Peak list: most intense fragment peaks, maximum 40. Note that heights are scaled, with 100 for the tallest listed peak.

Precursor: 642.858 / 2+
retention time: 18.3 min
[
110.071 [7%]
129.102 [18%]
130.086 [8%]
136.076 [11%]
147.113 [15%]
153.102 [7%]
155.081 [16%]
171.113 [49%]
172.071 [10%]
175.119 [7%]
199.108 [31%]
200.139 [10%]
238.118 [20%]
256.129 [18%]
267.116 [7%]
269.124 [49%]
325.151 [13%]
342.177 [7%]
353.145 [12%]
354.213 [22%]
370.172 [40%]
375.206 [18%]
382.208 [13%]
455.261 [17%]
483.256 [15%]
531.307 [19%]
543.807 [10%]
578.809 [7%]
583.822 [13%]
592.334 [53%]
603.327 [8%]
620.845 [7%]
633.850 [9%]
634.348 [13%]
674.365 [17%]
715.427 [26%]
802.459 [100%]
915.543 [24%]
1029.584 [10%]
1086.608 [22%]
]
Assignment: TPGNISAIRPMK, high
PTMs: none; Monoisotopic mass: 1283.7020 Da; Intensity explained: 84%; Bond coverage: 9 of 11; From protein: Cell shape-determining protein MreB (mreB, B6EM87); Residues: 66-77; Taxon: Aliivibrio salmonicida; Measured neutral mass: 1283.701 Da; Residues whose order the peaks leave open: A7-I8, P10-M11
Fragment annotation:
147.113 → y1
375.206 → y3
531.307 → y4
715.427 → y6
802.459 → y7
915.543 → y8
1029.584 → y9
1086.608 → y10
543.807 → y10²⁺
592.334 → y11²⁺
199.108 → b2
256.129 → b3
370.172 → b4
483.256 → b5
129.102 → y1-H2O
130.086 → y1-NH3
583.822 → y11-NH3²⁺
238.118 → b3-H2O
353.145 → b4-NH3
171.113 → a2
342.177 → a4
455.261 → a5
633.850 → precursor-H2O²⁺
634.348 → precursor-NH3²⁺
155.081 → int(PG)
172.071 → int(GN)
269.124 → int(PGN)
382.208 → int(PGNI)

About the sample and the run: The sample was prepared from Aliivibrio salmonicida LFI1238. Conditions of this sample: strain: LFI1238; medium: minimal medium with 1% beta-chitin as sole carbon source; time: mid-exponential phase. The digesting enzyme was trypsin. Instrument = Q Exactive; fragmentation = HCD.